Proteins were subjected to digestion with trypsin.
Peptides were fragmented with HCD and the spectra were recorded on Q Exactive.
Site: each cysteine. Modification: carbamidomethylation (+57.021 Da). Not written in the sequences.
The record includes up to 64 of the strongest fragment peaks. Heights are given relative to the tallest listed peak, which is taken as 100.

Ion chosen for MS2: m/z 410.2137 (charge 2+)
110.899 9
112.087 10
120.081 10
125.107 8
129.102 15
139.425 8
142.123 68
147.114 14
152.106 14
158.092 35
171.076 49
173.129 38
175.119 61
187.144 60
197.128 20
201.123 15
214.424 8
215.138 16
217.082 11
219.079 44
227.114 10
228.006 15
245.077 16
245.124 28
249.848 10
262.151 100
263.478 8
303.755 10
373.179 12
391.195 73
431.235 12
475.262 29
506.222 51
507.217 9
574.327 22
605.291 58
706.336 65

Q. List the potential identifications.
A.
1. ITVDESR 0.99

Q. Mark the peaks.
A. [(112.087, "Imm-R-NH3"), (158.092, "y1-NH3"), (173.129, "int(TV-CO)"), (175.119, "y1"), (187.144, "a2"), (197.128, "b2-H2O"), (201.123, "int(TV)"), (215.138, "b2"), (217.082, "int(ES)"), (245.077, "int(DE)"), (245.124, "y2-NH3"), (262.151, "y2"), (373.179, "y3-H2O"), (391.195, "y3"), (506.222, "y4"), (605.291, "y5"), (706.336, "y6")]

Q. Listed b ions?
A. b2.

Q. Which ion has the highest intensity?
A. Assignment for m/z 262.151: y2, i.e. the last 2 residues (SR), charge 1+.

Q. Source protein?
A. Probable transaldolase (Taldo, Q9W1G0), residues 287 to 293.

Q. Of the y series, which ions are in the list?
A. y1, y2, y3, y4, y5 and y6.